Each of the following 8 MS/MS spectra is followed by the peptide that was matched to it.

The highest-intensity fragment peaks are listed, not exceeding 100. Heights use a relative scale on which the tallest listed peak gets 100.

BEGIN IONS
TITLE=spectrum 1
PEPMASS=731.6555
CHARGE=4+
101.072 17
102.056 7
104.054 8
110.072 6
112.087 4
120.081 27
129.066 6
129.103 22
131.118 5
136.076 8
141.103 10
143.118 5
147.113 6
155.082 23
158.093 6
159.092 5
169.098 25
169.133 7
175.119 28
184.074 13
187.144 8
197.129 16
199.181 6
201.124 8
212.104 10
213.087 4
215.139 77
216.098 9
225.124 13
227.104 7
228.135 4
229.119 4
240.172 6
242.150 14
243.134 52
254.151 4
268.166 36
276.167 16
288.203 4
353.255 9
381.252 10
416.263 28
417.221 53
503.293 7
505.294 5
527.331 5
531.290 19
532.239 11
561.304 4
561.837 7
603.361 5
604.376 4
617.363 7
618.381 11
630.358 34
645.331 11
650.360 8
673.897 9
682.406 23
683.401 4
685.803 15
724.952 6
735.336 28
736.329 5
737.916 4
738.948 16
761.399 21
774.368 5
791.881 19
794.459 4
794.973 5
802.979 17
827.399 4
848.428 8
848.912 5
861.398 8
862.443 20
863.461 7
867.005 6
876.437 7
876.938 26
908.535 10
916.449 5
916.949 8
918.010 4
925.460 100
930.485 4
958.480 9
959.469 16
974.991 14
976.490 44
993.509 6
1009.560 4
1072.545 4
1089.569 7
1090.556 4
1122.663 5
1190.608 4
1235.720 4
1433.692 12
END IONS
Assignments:
Q immonium	101.072
E immonium	102.056
M immonium	104.054
R-NH3 immonium	112.087
y_1-NH3	158.093
y_1	175.119
y_2	288.203
y_3	416.263
b_9²⁺	505.294
b_4	527.331
y_4	531.290
b_10²⁺	561.837
b_11²⁺	618.381
y_5	630.358
b_12-NH3²⁺	673.897
b_12²⁺	682.406
b_13²⁺	738.948
y_6	761.399
b_14-NH3²⁺	794.459
b_14²⁺	802.979
y_7	862.443
b_15²⁺	867.005
b_16-H2O²⁺	908.535
y_8-H2O	958.480
y_8-NH3	959.469
y_8	976.490
y_9-NH3	1072.545
y_9	1089.569
b_10	1122.663
Candidate peptides:
1. KIERPAKGEILQLQQTINTMVDQLR isolated at M+1 | 85%
2. KIERPAKGEILQLQQ(+0.98)TINTMVDQLR | 15%
The extra dalton could be deamidation or an isotope peak.

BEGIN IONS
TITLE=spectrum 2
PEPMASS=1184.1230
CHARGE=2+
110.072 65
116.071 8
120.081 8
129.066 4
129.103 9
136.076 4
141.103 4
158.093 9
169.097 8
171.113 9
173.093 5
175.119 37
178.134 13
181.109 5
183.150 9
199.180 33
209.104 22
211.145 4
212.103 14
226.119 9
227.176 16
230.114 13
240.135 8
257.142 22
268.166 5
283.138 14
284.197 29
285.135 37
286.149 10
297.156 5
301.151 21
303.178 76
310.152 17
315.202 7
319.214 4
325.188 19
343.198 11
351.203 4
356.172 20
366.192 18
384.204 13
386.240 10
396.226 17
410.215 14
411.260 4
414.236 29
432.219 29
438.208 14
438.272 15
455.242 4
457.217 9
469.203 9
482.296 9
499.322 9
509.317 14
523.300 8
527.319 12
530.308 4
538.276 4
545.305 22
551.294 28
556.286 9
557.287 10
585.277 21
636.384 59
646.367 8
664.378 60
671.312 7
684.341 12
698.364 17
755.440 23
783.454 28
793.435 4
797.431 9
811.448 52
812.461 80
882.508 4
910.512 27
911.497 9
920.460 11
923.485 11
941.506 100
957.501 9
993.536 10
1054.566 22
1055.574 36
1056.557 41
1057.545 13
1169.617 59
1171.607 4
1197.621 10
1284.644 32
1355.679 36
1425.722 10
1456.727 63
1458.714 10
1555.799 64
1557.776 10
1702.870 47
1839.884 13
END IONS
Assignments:
H immonium	110.072
F immonium	120.081
internal GA	129.066
y_1-NH3	158.093
internal IG	171.113
internal AT	173.093
y_1	175.119
internal AH-CO	181.109
internal PI-CO	183.150
a_2	199.180
internal AH	209.104
internal PI	211.145
internal GAT-H2O	212.103
b_2	227.176
internal GAT	230.114
internal HF-CO	257.142
internal GPI	268.166
b_3	284.197
internal HF	285.135
y_2-NH3	286.149
internal GATA	301.151
y_2	303.178
internal TAH	310.152
internal IGAT	343.198
internal AHF	356.172
internal HFV	384.204
y_3	432.219
b_5-H2O	438.272
internal AHFV	455.242
internal TAHF	457.217
a_6	499.322
b_6	527.319
y_4	545.305
a_7	636.384
b_7-H2O	646.367
b_7	664.378
y_6	755.440
a_8	783.454
b_8-H2O	793.435
b_8	811.448
y_7	812.461
b_9	910.512
y_16²⁺	920.460
y_8	941.506
y_10	1169.617
b_12	1197.621
y_11	1284.644
y_12	1355.679
y_13	1456.727
y_14	1555.799
y_15	1702.870
Candidate peptides:
1. IIGATAHFVTADLDEGPIIEQR isolated at M+1 | 99%

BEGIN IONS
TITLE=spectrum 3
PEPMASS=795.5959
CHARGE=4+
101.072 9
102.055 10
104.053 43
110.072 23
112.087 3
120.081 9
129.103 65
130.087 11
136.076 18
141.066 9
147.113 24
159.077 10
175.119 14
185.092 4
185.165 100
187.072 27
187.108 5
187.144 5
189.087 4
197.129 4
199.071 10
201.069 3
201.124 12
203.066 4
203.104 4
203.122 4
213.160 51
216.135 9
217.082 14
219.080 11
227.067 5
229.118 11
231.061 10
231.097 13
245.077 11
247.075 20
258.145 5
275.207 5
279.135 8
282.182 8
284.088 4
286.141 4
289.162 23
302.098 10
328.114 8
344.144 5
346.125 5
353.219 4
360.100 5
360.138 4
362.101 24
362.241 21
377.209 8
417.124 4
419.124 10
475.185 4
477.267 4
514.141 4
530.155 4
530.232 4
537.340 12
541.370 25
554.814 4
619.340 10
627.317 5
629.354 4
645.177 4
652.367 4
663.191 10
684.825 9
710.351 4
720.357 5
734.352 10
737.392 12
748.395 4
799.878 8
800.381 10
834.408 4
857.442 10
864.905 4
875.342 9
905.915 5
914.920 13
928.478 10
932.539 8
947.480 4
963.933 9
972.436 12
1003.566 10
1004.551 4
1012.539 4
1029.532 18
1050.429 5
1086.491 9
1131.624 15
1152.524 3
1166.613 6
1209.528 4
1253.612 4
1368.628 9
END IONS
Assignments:
E immonium	102.055
M immonium	104.053
H immonium	110.072
y_1-H2O	129.103
y_1-NH3	130.087
y_1	147.113
internal EG-CO	159.077
a_2	185.165
internal EG	187.072
internal DT-CO	189.087
internal DT-H2O	199.071
internal DI-CO	201.124
internal DS	203.066
internal TE-CO	203.104
b_2	213.160
internal SK	216.135
internal DT	217.082
internal MD-CO	219.080
internal DE-H2O	227.067
internal DI	229.118
internal DD	231.061
internal TE	231.097
internal DE	245.077
internal MD	247.075
y_2	275.207
internal DEG-H2O	284.088
internal DEG	302.098
internal DTE-H2O	328.114
internal DID	344.144
internal DTE	346.125
internal DDE	360.100
internal MDD	362.101
y_3	362.241
internal DDEG	417.124
internal GDMD	419.124
internal DMDI	475.185
y_4	477.267
y_6	619.340
y_12²⁺	627.317
y_13²⁺	684.825
y_14²⁺	734.352
y_15²⁺	799.878
y_15²⁺ M+1	800.381
y_8	857.442
b_8	875.342
y_17-H2O²⁺	905.915
y_17²⁺	914.920
y_9	928.478
y_18-NH3²⁺	963.933
y_18²⁺	972.436
y_10	1029.532
y_20²⁺	1086.491
y_11	1166.613
y_22²⁺	1209.528
y_12	1253.612
y_13	1368.628
Candidate peptides:
1. LVMDDEGDMDIDTEMVDSHTATHAADSKK isolated at M+2 | 99%

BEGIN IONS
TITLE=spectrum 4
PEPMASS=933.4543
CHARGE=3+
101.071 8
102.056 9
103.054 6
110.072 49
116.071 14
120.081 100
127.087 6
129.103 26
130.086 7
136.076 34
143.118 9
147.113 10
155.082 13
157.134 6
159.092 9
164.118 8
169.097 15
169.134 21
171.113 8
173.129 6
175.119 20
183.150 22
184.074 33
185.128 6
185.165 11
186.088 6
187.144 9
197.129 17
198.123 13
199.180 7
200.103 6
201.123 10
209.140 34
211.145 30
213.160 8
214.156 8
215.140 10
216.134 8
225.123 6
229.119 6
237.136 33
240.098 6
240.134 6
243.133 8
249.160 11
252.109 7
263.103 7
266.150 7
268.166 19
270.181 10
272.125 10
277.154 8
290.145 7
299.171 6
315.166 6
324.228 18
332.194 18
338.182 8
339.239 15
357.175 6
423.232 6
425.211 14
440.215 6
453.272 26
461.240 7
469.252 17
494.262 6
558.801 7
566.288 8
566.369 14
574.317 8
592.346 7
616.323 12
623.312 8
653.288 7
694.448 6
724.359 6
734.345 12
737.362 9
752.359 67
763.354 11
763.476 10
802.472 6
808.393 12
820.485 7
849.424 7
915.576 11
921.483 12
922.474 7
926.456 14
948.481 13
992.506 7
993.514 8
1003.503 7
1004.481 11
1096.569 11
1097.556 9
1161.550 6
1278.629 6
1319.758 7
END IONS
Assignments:
E immonium	102.056
H immonium	110.072
F immonium	120.081
y_1-H2O	129.103
y_1-NH3	130.086
Y immonium	136.076
y_1	147.113
y_2-NH3	201.123
a_2	209.140
b_2	237.136
y_3-NH3	315.166
y_3	332.194
b_3	338.182
b_8²⁺	425.211
y_4	469.252
b_5	566.288
y_5	616.323
b_6	623.312
b_7-H2O	734.345
b_7	752.359
b_8	849.424
y_7	926.456
b_9	948.481
y_9	1096.569
b_12-H2O	1161.550
Candidate peptides:
1. HVTIDGEPVSGSLFDFGLYFFHNAK isolated at M+1 | 99%

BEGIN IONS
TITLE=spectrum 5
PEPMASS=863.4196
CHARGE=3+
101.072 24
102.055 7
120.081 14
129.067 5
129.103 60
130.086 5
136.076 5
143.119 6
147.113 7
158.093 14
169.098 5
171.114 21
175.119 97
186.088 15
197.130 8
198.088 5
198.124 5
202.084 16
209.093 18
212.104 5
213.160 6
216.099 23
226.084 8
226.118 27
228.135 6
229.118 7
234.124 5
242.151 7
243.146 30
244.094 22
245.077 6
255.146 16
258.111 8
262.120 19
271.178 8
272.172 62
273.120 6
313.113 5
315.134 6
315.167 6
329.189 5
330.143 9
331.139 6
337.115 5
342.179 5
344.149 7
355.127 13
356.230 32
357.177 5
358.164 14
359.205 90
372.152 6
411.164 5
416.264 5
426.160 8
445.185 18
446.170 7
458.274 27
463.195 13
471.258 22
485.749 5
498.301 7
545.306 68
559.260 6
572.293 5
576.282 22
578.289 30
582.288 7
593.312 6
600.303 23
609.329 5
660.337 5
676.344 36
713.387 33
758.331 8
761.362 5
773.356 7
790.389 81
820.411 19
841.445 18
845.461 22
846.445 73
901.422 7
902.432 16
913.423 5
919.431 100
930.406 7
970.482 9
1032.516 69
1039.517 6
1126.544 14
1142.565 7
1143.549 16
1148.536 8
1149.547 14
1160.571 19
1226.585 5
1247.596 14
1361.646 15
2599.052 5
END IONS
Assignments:
Q immonium	101.072
E immonium	102.055
y_1-NH3	158.093
y_1	175.119
internal NA	186.088
internal SQ-H2O	198.088
internal NS	202.084
internal SQ	216.099
internal EN-H2O	226.084
b_2-NH3	226.118
internal ID	229.118
internal IQ	242.151
b_2	243.146
internal EN	244.094
internal DE	245.077
y_2-NH3	255.146
internal QE	258.111
y_2	272.172
internal ANS	273.120
internal NSQ	330.143
y_3-NH3	342.179
b_3	356.230
internal LEN	357.177
internal IDE	358.164
y_3	359.205
internal QEN	372.152
y_4	458.274
b_4	471.258
b_8²⁺	485.749
y_5	545.306
b_10²⁺	578.289
b_5-H2O	582.288
b_5	600.303
y_6	676.344
b_6	713.387
y_7-NH3	773.356
y_7	790.389
b_7	841.445
y_8-H2O	901.422
y_8-H2O M+1	902.432
y_8	919.431
b_8	970.482
y_9	1032.516
y_10-H2O	1142.565
y_10-NH3	1143.549
b_21-H2O²⁺	1149.547
y_10	1160.571
y_11	1247.596
y_12	1361.646
Candidate peptides:
1. NKIDEIQENAANSQLENMSVSPR isolated at M+1 | 98%

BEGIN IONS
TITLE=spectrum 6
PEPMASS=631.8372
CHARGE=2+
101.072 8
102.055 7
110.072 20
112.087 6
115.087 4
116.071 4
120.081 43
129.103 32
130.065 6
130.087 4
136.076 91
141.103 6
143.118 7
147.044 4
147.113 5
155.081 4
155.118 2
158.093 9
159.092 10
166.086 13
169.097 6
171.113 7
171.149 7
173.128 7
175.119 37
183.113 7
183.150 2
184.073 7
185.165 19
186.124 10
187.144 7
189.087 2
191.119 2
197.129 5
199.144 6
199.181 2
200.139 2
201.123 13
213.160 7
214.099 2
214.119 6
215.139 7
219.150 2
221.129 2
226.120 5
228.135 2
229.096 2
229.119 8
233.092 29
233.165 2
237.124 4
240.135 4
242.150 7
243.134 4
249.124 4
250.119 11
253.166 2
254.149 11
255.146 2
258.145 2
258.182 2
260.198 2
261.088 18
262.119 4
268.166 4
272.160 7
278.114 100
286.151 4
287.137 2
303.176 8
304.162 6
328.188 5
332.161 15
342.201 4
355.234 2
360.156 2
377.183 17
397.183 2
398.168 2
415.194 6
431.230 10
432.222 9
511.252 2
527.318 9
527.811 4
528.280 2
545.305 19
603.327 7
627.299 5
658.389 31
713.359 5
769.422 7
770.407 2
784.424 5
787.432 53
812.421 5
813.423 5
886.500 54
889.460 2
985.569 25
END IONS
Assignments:
Q immonium	101.072
E immonium	102.055
R-NH3 immonium	112.087
Y immonium	136.076
y_1-NH3	158.093
internal VV-CO	171.149
y_1	175.119
internal NV-CO	186.124
internal VV	199.144
internal VE-CO	201.123
internal NV	214.119
internal EI-CO	215.139
internal VE	229.119
internal LQ	242.150
internal EI	243.134
a_2	250.119
b_2-NH3	261.088
b_2	278.114
y_2-H2O	286.151
y_2-NH3	287.137
y_2	304.162
internal VVE	328.188
internal VEI	342.201
internal ILQ	355.234
b_3-NH3	360.156
b_3	377.183
y_3-NH3	415.194
y_3	432.222
y_4-NH3	528.280
y_4	545.305
y_5	658.389
y_6-H2O	769.422
y_6-NH3	770.407
y_6	787.432
y_7	886.500
y_8	985.569
Candidate peptides:
1. YNVVEILQQ(+0.98)R | 90%
2. YNVVEILQ(+0.98)QR | 10%
The doubt is over which residue is modified.

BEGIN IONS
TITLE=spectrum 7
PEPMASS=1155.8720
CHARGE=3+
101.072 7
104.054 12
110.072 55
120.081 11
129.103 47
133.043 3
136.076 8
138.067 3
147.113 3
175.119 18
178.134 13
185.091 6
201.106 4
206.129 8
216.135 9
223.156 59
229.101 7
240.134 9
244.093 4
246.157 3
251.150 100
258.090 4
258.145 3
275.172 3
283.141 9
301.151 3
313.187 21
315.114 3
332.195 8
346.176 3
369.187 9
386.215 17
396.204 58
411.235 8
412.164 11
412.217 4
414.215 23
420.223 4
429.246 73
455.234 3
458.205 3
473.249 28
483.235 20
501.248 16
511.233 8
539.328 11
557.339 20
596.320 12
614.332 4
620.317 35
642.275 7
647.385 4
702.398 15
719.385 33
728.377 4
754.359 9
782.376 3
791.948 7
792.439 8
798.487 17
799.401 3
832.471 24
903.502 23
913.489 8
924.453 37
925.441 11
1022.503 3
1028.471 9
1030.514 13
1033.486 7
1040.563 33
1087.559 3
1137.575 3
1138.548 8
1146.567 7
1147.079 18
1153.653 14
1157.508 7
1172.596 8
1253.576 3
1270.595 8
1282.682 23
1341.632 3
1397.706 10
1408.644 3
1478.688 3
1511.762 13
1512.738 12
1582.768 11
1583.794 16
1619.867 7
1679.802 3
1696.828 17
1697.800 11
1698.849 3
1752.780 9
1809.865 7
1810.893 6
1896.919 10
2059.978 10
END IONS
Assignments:
Q immonium	101.072
M immonium	104.054
F immonium	120.081
y_1-H2O	129.103
C(cam) immonium	133.043
Y immonium	136.076
y_1	147.113
a_2	201.106
b_2	229.101
y_2-NH3	258.145
y_2	275.172
y_3	332.195
y_4-H2O	411.235
y_4-NH3	412.217
y_4	429.246
y_5	557.339
b_6	642.275
y_8	798.487
y_17-H2O²⁺	925.441
y_16	1810.893
Candidate peptides:
1. MPGPC(+57.02)VTAAYEKEYGTDFFQMQDGAIKPGQK isolated at M+1 | 90%

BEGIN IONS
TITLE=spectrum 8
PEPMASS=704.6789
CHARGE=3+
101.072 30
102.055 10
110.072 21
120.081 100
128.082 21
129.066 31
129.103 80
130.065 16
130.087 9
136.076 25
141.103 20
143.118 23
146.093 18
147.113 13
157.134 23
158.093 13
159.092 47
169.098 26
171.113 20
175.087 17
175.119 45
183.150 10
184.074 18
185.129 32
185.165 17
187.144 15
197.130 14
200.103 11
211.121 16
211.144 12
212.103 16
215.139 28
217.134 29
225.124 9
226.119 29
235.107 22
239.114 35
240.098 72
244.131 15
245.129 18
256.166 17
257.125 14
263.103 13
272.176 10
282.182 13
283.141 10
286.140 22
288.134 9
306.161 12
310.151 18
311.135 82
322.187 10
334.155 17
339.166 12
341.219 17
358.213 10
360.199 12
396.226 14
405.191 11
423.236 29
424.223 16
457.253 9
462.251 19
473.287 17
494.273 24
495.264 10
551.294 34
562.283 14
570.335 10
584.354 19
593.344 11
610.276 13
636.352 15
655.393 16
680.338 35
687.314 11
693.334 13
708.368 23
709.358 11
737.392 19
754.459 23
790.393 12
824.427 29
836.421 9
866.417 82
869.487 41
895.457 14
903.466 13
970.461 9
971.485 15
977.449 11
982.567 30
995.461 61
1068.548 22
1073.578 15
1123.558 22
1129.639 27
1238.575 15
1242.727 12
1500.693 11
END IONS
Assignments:
a_1	101.072
E immonium	102.055
F immonium	120.081
internal AV-CO	143.118
internal AL-CO	157.134
y_1-NH3	158.093
W immonium	159.092
internal AV	171.113
y_1	175.119
internal AL	185.129
internal QA	200.103
internal DF-CO	235.107
b_2-H2O	239.114
b_2-NH3	240.098
internal DK	244.131
internal ALA	256.166
b_2	257.125
internal DF	263.103
internal AVD	286.140
b_3-H2O	310.151
b_3-NH3	311.135
y_2	322.187
y_3	423.236
b_4-NH3	424.223
b_5-H2O	494.273
b_5-NH3	495.264
y_4	551.294
y_8²⁺	562.283
b_6-H2O	593.344
y_5	680.338
y_10²⁺	693.334
b_7-H2O	708.368
b_7-NH3	709.358
y_6	866.417
b_9-H2O	970.461
y_7-H2O	977.449
y_7	995.461
y_8	1123.558
y_9	1238.575
y_11	1500.693
Candidate peptides:
1. QQALAVDFDKEWEQTFR isolated at M+1 | 99%

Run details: Source organism: Neurospora crassa. Recorded for this sample: strain: FGSC 2489; genotype: wild type; medium: Vogel's salts, pre-grown on 2% sucrose; treatment: D-galacturonic acid + L-rhamnose; dose: 1 mM each; time: 2 minute. The enzyme used for digestion was trypsin. Spectrometer: Q Exactive.